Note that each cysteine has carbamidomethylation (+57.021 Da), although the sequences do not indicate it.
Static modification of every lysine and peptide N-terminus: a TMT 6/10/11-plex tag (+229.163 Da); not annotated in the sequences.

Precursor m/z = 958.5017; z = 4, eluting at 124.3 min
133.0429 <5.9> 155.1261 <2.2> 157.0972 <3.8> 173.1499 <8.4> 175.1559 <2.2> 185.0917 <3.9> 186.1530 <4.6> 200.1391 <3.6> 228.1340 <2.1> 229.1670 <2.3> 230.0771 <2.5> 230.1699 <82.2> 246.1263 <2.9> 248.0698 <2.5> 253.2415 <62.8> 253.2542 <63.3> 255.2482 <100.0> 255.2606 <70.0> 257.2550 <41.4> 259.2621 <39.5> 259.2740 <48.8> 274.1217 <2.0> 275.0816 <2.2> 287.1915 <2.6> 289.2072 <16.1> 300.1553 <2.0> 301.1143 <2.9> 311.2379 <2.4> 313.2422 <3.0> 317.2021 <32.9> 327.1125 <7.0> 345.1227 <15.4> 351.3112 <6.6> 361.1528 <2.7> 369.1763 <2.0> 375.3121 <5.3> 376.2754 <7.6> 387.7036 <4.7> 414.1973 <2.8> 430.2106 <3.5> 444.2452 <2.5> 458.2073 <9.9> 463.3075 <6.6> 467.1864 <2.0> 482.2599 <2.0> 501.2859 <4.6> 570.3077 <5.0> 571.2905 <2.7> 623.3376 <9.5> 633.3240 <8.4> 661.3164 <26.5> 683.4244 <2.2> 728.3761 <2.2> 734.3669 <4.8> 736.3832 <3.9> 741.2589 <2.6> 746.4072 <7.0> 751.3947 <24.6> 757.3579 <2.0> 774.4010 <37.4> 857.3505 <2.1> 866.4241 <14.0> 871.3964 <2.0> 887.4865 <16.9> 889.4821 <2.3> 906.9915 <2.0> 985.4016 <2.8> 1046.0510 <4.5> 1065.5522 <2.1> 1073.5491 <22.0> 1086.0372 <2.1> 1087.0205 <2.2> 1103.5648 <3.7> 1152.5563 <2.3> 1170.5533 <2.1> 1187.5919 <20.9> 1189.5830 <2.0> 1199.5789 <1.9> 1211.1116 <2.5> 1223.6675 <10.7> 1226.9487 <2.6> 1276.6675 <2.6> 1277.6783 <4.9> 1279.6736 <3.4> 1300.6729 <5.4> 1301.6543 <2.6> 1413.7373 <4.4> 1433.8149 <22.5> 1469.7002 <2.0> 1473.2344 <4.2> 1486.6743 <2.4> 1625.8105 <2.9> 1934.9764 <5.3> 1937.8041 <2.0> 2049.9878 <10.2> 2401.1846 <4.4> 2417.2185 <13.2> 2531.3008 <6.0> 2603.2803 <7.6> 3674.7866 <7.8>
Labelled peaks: y1 +K 376.2754 | y2 +S 463.3075 | y3 +C 623.3376 | y4 +Q 751.3947 | y5 +D 866.4241 | y6 +K 1223.6675 | y8 +PI 1433.8149 | y13^2 1046.0510 | y14^2 +D 1103.5648 | y17 +LPD 2531.3008 | b1 +S 317.2021 | b3 +PS 501.2859 | b4 +C 661.3164 | b5 +L 774.4010 | b6 +L 887.4865 | b8 +AD 1073.5491 | b9 +N 1187.5919 | b10 +I 1300.6729 | b19^2 1199.5789 | y4-17 734.3669 | y16-17 2401.1846 | b9-17 1170.5533 | a1 289.2072 | a4 633.3240 | a5 746.4072 | LAD internal 300.1553 | ADN internal 301.1143 | PSC-18 internal 327.1125 | PSC internal 345.1227 | SCL internal 361.1528 | LADN internal 414.1973 | PSCL internal 458.2073 | PSCLL internal 571.2905 | PIKD internal 683.4244 | imm(C(cam)) 133.0429 | cleaved tag 230.1699
Matches: {"SPSCLLADNILPDDRCNVQPIKDQCSK": "very strong"}
Theoretical neutral mass: 3829.9734 Da | Error: +1.1 ppm | Explained intensity: 42% | Bond coverage: 17 of 26 | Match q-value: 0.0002 | From protein: Vitellogenin (MGAL_10B083961, A0A8B6F3S5) | Protein positions: 2423-2449 | Precursor neutral mass: 3829.978 Da

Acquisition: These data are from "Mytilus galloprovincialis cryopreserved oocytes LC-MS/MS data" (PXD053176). Species sampled: Mytilus galloprovincialis. Sample conditions: material: oocytes; multiplexed conditions: seawater control, DMSO 1.5 M, ethylene glycol 1.5 M, each cryoprotectant with flash freezing or monitored slow freezing; fraction: 6. Peptides were produced with trypsin as the protease. The measurements were made on LTQ Orbitrap Elite.